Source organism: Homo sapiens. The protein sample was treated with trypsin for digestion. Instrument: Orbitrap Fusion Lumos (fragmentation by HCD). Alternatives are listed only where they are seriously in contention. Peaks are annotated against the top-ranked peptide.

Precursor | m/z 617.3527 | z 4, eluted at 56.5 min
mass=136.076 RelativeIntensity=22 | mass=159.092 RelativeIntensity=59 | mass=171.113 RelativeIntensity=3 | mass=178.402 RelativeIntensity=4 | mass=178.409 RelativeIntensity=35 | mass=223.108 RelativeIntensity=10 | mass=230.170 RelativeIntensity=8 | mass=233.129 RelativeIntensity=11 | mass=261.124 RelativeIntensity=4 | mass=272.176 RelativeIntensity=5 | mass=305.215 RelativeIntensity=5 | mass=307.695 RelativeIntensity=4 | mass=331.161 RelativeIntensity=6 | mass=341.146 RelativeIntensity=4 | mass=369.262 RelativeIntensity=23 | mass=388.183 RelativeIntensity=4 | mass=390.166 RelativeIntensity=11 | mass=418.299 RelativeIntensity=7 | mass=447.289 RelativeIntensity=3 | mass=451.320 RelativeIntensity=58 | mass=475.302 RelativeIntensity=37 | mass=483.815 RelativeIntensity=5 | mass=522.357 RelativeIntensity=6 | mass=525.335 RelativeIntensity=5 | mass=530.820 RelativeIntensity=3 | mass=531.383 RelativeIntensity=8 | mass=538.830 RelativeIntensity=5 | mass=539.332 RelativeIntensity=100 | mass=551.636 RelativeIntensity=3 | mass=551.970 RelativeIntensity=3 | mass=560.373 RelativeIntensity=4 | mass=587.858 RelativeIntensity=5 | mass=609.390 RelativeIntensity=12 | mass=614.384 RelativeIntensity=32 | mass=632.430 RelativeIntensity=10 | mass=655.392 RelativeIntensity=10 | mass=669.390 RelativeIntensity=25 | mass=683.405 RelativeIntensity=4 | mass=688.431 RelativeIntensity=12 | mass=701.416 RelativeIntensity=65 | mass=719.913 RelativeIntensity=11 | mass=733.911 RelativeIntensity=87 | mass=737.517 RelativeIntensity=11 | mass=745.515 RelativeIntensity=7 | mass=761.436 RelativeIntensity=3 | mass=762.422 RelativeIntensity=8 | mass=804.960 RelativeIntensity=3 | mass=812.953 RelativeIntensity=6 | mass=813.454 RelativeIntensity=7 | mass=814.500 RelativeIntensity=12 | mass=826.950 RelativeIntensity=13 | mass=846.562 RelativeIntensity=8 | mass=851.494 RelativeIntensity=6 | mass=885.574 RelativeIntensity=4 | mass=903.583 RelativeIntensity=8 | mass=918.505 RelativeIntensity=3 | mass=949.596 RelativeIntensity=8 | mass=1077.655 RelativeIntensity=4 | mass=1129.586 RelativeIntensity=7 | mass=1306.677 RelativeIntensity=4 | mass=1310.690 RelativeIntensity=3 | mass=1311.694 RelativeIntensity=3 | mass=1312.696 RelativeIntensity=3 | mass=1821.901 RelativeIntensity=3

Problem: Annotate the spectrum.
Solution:
136.08: Imm-Y
159.09: Imm-W
233.13: int PY-CO
261.12: int PY
305.22: cleaved tag
307.70: y2^2
341.15: int PDQ
369.26: b1^2
390.17: int PYE
451.32: y1
475.30: b3^2
530.82: b4-NH3^2
539.33: b4^2
587.86: b5^2
614.38: y2
669.39: b6^2
683.41: y3-H2O
701.42: y3
733.91: b7^2
737.52: b1
814.50: y4
826.95: b8^2
949.60: b3
1077.66: b4

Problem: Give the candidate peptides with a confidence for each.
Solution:
- [+304.2071]-K[+304.2071]PDQPYEWLSYK[+304.2071], confident

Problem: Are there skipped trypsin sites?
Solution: None were missed.

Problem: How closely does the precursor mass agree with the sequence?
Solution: Theoretical m/z 617.3517; mass error +1.6 ppm.

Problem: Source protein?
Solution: Long-chain-fatty-acid--CoA ligase 1 (ACSL1, P33121), residues 113 to 124.

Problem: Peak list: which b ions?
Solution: b1, b3, b4, b5, b6, b7 and b8.